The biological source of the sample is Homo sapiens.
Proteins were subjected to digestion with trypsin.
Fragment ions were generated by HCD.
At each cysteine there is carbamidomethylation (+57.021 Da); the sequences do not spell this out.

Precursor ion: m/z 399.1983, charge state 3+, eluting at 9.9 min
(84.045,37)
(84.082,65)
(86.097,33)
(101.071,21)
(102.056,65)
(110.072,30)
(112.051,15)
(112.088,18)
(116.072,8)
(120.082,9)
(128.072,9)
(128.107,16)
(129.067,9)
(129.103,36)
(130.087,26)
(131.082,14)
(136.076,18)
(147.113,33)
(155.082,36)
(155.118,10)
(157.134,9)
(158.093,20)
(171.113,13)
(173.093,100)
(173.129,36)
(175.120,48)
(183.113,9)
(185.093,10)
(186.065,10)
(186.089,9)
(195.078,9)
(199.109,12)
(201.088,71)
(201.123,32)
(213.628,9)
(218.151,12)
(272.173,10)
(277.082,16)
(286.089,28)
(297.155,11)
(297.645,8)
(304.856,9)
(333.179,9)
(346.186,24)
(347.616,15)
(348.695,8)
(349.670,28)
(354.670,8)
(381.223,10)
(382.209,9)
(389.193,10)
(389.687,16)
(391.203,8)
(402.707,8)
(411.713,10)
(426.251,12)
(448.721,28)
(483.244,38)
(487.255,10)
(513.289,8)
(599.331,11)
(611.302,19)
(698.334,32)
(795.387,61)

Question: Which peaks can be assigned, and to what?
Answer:
173.093,a2
201.088,b2
102.056,imm. E
795.387,y7
175.120,y1
483.244,y4
84.045,imm. E-H2O
698.334,y6
110.072,imm. H
349.670,y6++
448.721,y8++
346.186,y3
101.071,imm. Q
158.093,y1-NH3
611.302,y5
112.088,imm. R-NH3
389.687,y7-NH3++
389.193,y7-H2O++
297.645,y5-NH3++

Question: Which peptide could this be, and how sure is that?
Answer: AEVTPSQHGNR (prob. 99%)